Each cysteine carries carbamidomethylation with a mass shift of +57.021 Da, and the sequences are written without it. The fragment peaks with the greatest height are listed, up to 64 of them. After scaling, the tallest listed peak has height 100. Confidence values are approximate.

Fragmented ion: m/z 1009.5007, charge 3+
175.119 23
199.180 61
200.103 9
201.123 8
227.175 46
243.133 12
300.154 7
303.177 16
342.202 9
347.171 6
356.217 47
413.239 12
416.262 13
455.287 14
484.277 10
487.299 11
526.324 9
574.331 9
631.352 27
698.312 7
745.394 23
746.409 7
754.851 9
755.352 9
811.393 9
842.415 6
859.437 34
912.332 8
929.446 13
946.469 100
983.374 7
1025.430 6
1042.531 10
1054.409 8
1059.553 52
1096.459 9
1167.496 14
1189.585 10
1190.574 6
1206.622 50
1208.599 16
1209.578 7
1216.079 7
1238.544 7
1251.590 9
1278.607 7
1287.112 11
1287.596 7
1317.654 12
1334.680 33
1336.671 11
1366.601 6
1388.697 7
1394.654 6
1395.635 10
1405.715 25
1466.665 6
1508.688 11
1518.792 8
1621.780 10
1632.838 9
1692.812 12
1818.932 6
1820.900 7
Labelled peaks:
175.119: y(1) +R
303.177: y(2) +Q
416.262: y(3) +L
487.299: y(4) +A
574.331: y(5) +S
631.352: y(6) +G
745.394: y(7) +N
859.437: y(8) +N
946.469: y(9) +S
1059.553: y(10) +L
1206.622: y(11) +F
1334.680: y(12) +Q
1405.715: y(13) +A
1518.792: y(14) +L
1632.838: y(15) +N
1818.932: y(16) +W
1042.531: y(18)^2 +HQ
227.175: b(2) +II
356.217: b(3) +E
455.287: b(4) +V
526.324: b(5) +A
1394.654: b(12)
1508.688: b(13) +N
754.851: b(13)^2
1621.780: b(14) +L
811.393: b(14)^2
1692.812: b(15) +A
842.415: y(8)-NH3
929.446: y(9)-NH3
1189.585: y(11)-NH3
1317.654: y(12)-NH3
1388.697: y(13)-NH3
199.180: a(2)
200.103: int AQ
201.123: int LS
243.133: int IE
300.154: int EVA
342.202: int IEV
347.171: int AQF
413.239: int IEVA
755.352: b(13)^2 13C
Putative IDs:
- IIEVAAGECHQWNLAQFLSNNGSALQR (99%)
Backbone bonds with an ion: 21 of 26 | Protein match: Bacterial extracellular solute-binding protein, family 7 (SPO2573, Q5LQB9) | Residues: 265-291 | Protein's organism: Ruegeria pomeroyi | Precursor neutral mass: 3025.480 Da

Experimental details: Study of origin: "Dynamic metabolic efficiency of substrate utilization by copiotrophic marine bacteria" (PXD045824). Species in the dataset: Alteromonas macleodii and Ruegeria pomeroyi DSS-3. The sample was digested using trypsin. MS/MS acquired on Orbitrap Fusion.